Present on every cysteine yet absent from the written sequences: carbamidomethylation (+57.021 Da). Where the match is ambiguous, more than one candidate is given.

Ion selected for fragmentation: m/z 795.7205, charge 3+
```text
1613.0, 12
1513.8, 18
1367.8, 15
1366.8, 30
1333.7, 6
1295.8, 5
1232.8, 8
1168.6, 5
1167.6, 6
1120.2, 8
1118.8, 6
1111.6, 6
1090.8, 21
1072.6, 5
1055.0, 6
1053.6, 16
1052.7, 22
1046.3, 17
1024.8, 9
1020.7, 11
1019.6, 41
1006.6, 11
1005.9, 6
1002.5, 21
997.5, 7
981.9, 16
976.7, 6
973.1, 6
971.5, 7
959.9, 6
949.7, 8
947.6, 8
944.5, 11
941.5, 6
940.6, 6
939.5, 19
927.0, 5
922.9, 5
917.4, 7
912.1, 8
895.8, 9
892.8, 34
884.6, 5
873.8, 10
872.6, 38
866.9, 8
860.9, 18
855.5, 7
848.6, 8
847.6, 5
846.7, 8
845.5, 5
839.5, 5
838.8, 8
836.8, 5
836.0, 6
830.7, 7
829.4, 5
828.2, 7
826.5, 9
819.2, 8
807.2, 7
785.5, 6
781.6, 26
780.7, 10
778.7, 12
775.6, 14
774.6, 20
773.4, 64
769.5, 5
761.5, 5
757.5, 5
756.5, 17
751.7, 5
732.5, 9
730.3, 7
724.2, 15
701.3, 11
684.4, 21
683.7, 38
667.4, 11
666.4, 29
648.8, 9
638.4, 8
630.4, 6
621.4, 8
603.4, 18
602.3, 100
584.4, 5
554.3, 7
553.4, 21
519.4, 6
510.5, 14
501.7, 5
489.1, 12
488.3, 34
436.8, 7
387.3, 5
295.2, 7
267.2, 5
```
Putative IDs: {"FFEEICLLDQAFVK(+43.01)NPDEK": "90%"}
Theoretical neutral mass: 2384.1358 Da | Intensity explained: 66% | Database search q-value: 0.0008 | From protein: Elongation factor Ts (tsf, P80700) | Species: Bacillus subtilis | Measured neutral mass: 2384.140 Da
Ions assigned:
488.3 y(4)
602.3 y(5)
773.4 y(6)
387.3 y(6)(2+)
872.6 y(7)
436.8 y(7)(2+)
1019.6 y(8)
510.5 y(8)(2+)
1090.8 y(9)
1333.7 y(11)
724.2 y(12)(2+)
780.7 y(13)(2+)
860.9 y(14)(2+)
981.9 y(16)(2+)
1046.3 y(17)(2+)
295.2 b(2)
553.4 b(4)
666.4 b(5)
826.5 b(6)
939.5 b(7)
1052.7 b(8)
1167.6 b(9)
1295.8 b(10)
1366.8 b(11)
683.7 b(11)(2+)
1513.8 b(12)
1613.0 b(13)
807.2 b(13)(2+)
892.8 b(14)(2+)
949.7 b(15)(2+)
756.5 y(6)-17
855.5 y(7)-17
1002.5 y(8)-17
1072.6 y(9)-18
267.2 a(2)
648.8 b(10)(2+) or y(16)-18(3+)
489.1 y(4) iso1
554.3 b(4) iso1
603.4 y(5) iso1
774.6 y(6) iso1
1020.7 y(8) iso1
1053.6 b(8) iso1
1168.6 b(9) iso1
1367.8 b(11) iso1

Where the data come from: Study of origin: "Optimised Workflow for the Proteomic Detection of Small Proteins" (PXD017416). Taxon: Bacillus subtilis subsp. subtilis str. 168. Conditions of this sample: strain: 168 trp+; material: cells; extract: Lys-C digest; method: LTQ Orbitrap Elite, CID. Acquired with CID fragmentation. Fragments were measured at unit resolution, so match them within 0.5 m/z.